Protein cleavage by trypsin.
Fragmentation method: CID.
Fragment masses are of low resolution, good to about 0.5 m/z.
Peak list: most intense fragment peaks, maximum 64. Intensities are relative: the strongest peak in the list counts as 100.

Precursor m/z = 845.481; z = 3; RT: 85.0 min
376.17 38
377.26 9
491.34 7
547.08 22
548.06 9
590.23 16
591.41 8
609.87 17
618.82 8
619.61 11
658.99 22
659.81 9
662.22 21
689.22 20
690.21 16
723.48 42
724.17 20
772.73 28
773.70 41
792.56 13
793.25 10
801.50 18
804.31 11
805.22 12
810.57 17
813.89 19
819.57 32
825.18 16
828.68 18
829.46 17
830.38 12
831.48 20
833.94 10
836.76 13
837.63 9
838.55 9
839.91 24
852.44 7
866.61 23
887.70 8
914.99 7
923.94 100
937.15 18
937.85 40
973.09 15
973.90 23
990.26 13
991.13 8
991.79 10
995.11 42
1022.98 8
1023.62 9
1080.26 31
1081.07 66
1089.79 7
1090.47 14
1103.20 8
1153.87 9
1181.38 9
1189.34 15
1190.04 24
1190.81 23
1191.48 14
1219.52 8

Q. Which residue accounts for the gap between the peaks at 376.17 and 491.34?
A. Between the peaks lies a gap of 115.17, matching aspartate (D), for which the residue mass is 115.03.

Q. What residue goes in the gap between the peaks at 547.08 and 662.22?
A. Gap: 115.14 | Match: aspartate (D) | Residue mass: 115.03

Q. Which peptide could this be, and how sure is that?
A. [TMT6plex]-TTDDVVK[TMT6plex]VEVWDVVDK[TMT6plex]
Certainty: 99%

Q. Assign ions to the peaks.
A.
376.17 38 y1+
377.26 9 y1+ isotope
491.34 7 y2+
547.08 22 b3+
548.06 9 b3+ isotope
590.23 16 y3+
591.41 8 y3+ isotope
609.87 17 y8++
618.82 8 unknown
619.61 11 unknown
658.99 22 b8++
659.81 9 unknown
662.22 21 b4+
689.22 20 y4+
690.21 16 unknown
723.48 42 b9++
724.17 20 unknown
772.73 28 b10++
773.70 41 unknown
792.56 13 unknown
793.25 10 unknown
801.50 18 unknown
804.31 11 y5+
805.22 12 unknown
810.57 17 unknown
813.89 19 unknown
819.57 32 unknown
825.18 16 unknown
828.68 18 unknown
829.46 17 unknown
830.38 12 unknown
831.48 20 unknown
833.94 10 unknown
836.76 13 unknown
837.63 9 unknown
838.55 9 unknown
839.91 24 unknown
852.44 7 unknown
866.61 23 unknown
887.70 8 y11++
914.99 7 unknown
923.94 100 b12++
937.15 18 y12++
937.85 40 unknown
973.09 15 b13++
973.90 23 unknown
990.26 13 y6+
991.13 8 y6+ isotope
991.79 10 unknown
995.11 42 unknown
1022.98 8 b14++
1023.62 9 unknown
1080.26 31 b15++
1081.07 66 unknown
1089.79 7 unknown
1090.47 14 unknown
1103.20 8 unknown
1153.87 9 unknown
1181.38 9 unknown
1189.34 15 unknown
1190.04 24 unknown
1190.81 23 unknown
1191.48 14 unknown
1219.52 8 unknown

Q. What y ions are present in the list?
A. y1, y2, y3, y4, y5, y6, y8, y11 and y12.

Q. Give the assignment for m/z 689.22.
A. m/z 689.22 is assigned as y4+, that is, the last 4 residues (VVDK), charge 1+.

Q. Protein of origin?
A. Rab-like protein 6 (Rabl6, Q5U3K5), residues 89 to 104.